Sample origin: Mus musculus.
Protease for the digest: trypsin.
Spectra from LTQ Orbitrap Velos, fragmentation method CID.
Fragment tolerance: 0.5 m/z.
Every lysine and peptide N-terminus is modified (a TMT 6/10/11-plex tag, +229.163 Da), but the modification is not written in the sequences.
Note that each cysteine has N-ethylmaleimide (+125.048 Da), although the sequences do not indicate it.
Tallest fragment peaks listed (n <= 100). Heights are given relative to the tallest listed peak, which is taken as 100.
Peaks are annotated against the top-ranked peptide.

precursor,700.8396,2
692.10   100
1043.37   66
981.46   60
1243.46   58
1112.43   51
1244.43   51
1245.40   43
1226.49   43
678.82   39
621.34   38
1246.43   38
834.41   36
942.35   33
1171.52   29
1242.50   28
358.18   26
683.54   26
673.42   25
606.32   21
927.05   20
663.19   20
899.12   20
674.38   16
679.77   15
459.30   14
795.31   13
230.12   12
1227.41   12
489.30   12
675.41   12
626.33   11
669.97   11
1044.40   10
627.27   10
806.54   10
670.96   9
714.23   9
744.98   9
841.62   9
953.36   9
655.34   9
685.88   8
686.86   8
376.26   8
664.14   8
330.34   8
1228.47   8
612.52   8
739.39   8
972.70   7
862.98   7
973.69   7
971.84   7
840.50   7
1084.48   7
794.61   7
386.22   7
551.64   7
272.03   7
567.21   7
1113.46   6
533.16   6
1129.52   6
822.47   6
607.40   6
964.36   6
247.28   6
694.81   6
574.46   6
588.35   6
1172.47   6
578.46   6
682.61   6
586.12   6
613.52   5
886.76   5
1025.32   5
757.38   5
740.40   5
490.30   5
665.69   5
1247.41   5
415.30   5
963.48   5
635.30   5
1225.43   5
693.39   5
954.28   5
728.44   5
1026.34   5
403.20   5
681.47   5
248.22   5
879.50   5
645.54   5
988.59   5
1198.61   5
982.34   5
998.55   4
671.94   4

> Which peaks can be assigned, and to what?
b1 (358.18) | y3-NH3 (403.20) | b2 (459.30) | y4 (567.21) | b3-H2O (588.35) | b3 (606.32) | b3 13C (607.40) | parent-H2O^2+ (692.10) | y5 (795.31) | b4 (834.41) | y6 (942.35) | b5-H2O (963.48) | b5-NH3 (964.36) | b5 (981.46) | b5 13C (982.34) | y7-H2O (1025.32) | y7 (1043.37) | y7 13C (1044.40) | a6 (1084.48) | b6 (1112.43) | b6 13C (1113.46) | b7 (1226.49) | b7 13C (1227.41)

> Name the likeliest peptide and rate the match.
* QTFCFMNR | 99%

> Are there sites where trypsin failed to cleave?
None present.

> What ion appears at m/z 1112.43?
The signal at m/z 1112.43 corresponds to b6, namely the first 6 residues (QTFCFM), charge 1+.

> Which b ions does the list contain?
b1, b2, b3, b4, b5, b6 and b7.

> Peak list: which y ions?
y4, y5, y6 and y7.